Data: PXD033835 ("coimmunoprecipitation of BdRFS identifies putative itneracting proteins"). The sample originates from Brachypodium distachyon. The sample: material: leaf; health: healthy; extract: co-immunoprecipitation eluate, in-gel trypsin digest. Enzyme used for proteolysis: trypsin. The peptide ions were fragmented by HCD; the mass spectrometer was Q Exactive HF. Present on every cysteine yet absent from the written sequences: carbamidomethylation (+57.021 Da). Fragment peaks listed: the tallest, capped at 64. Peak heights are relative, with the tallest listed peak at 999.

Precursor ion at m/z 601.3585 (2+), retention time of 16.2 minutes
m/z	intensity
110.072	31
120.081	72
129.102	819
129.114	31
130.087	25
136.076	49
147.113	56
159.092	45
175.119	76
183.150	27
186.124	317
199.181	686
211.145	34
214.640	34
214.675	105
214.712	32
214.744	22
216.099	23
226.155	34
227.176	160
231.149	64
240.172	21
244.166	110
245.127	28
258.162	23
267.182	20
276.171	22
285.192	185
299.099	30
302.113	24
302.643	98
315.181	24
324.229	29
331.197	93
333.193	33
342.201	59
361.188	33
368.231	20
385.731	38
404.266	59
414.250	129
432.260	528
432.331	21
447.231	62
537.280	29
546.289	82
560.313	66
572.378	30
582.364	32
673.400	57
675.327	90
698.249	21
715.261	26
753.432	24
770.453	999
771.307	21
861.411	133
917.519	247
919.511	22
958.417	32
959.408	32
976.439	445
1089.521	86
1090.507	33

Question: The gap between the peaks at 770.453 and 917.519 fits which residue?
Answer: Observed 147.066, residue mass 147.068, matched to phenylalanine (F).

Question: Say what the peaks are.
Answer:
120.081 Imm-F
129.102 a2
129.114 Imm-R
175.119 y1
183.150 int PL-28
186.124 int GK
211.145 int PL
245.127 y2-17
267.182 b3-18
276.171 int KF
285.192 b3
324.229 int PLL
333.193 int GKF
385.731 y7^2+
404.266 a4
414.250 b4-18
432.260 b4
447.231 y4
560.313 y5
673.400 y6
753.432 y7-17
770.453 y7
917.519 y8

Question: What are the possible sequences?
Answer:
#1 VGKFPLLANSR | almost certain, 99%
Likely interfering peptide: IIDWENTSPK (2+), giving y1 147.113, b2 227.176, y2 244.166, y3 331.197, b3 342.201, y5 546.289, y6 675.327, y7 861.411, y8 976.439, y9 1089.521